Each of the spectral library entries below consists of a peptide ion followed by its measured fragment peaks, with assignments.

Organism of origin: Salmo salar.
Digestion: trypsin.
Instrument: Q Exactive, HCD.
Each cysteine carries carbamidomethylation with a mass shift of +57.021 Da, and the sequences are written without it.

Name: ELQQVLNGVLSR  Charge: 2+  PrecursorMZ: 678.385
* Mz 96.391 Int 9
* Mz 101.072 Int 38 <immonium Q>
* Mz 102.056 Int 15 <a1>
* Mz 104.053 Int 9
* Mz 110.072 Int 19
* Mz 113.229 Int 9
* Mz 120.081 Int 20
* Mz 129.103 Int 100
* Mz 136.075 Int 19
* Mz 138.653 Int 9
* Mz 162.410 Int 15
* Mz 175.118 Int 14 <y1>
* Mz 178.054 Int 16
* Mz 183.113 Int 12
* Mz 191.347 Int 9
* Mz 197.127 Int 11
* Mz 201.087 Int 14
* Mz 201.122 Int 10
* Mz 215.139 Int 15 <a2>
* Mz 225.125 Int 12 <b2-H2O>
* Mz 242.150 Int 12
* Mz 243.134 Int 9 <b2>
* Mz 297.846 Int 10
* Mz 339.163 Int 10
* Mz 364.738 Int 9
* Mz 370.209 Int 12 <internal LQQ>
* Mz 531.329 Int 11 <y5>
* Mz 645.365 Int 37 <y6>
* Mz 735.119 Int 9
* Mz 758.443 Int 66 <y7>
* Mz 857.518 Int 19 <y8>
* Mz 985.574 Int 13 <y9>
Chance of being right: 0.99